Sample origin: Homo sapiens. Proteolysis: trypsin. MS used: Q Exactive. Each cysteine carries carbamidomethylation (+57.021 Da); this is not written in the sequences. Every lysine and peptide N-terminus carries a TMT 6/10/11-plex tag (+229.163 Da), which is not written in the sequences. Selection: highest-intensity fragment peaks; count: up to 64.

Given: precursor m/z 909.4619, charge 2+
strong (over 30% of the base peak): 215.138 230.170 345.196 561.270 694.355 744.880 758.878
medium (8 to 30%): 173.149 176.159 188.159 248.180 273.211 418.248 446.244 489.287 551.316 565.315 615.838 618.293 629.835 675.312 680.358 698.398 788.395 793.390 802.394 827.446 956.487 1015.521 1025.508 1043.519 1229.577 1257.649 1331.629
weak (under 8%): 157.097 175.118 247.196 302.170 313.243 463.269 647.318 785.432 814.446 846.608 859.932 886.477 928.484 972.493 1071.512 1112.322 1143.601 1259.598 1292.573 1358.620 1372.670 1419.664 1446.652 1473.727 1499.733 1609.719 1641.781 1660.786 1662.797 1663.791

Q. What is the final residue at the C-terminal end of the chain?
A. Valine, i.e. V.

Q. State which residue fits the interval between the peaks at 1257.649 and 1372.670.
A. The spacing comes out at 115.021. That corresponds to aspartate (D), residue mass 115.027.

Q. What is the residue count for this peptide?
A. It contains 13 residues.

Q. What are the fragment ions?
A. 215.138 (y2 +PV); 302.170 (y3 +S); 1143.601 (y8); 1257.649 (y10 +GG); 1372.670 (y11 +D); 1473.727 (y12 +T); 345.196 (b1 +D); 446.244 (b2 +T); 561.270 (b3 +D); 618.293 (b4 +G); 675.312 (b5 +G); 565.315 (b7++ +PK); 629.835 (b8++ +E); 694.355 (b9++ +E); 758.878 (b10++ +E); 802.394 (b11++ +S); 1499.733 (b10-NH3); 793.390 (b11-H2O++); 418.248 (a2); 647.318 (a5); 230.170 (tag ion)

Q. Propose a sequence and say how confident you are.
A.
1. DTDGGPKEEESPV (prob. 99%)

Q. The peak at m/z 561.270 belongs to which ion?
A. At m/z 561.270 the ion is b3, which denotes the first 3 residues (DTD), charge 1+.